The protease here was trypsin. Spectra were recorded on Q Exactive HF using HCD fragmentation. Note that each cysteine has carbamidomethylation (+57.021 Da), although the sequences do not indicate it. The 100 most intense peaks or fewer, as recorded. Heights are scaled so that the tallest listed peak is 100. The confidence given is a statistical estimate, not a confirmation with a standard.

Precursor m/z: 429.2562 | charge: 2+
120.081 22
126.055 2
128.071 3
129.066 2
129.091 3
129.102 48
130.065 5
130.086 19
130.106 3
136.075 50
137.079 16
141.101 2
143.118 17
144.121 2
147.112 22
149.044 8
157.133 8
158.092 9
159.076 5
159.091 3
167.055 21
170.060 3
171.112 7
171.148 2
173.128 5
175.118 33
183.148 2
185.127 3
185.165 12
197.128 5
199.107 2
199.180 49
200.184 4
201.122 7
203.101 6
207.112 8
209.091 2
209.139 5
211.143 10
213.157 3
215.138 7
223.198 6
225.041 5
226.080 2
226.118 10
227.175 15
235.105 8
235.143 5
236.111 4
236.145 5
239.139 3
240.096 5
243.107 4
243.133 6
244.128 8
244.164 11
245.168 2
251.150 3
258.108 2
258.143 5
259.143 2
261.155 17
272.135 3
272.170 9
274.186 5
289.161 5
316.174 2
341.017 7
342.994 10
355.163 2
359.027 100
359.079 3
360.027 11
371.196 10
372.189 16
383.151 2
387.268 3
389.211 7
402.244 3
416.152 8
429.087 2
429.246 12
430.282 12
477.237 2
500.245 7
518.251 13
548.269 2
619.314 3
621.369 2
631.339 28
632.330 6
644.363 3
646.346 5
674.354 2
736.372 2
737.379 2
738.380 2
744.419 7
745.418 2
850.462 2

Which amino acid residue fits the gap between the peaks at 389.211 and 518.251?
A residue mass of 129.043, that of glutamate (E), matches the observed gap of 129.040.

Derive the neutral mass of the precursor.
856.498 Da, found by subtracting 1.00728 from the m/z and multiplying the difference by 2.

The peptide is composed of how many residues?
7 residues long.

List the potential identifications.
LLIEQNK
How sure: 0.99

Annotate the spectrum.
199.18: a2, 129.10: y1-H2O, 631.34: y5, 147.11: y1, 130.09: y1-NH3, 261.16: y2, 372.19: y3-NH3, 227.18: b2, 518.25: y4, 244.13: y2-NH3, 744.42: y6, 500.25: y4-H2O, 389.21: y3, 200.18: a2 isotope, 130.11: y1-H2O isotope, 745.42: y6 isotope, 316.17: y5^2+

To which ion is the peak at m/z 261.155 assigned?
Identity of m/z 261.155: y2 - the last 2 residues (NK), charge 1+.

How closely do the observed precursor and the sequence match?
Expected m/z 429.2582; deviation -4.6 ppm.

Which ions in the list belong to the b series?
b2.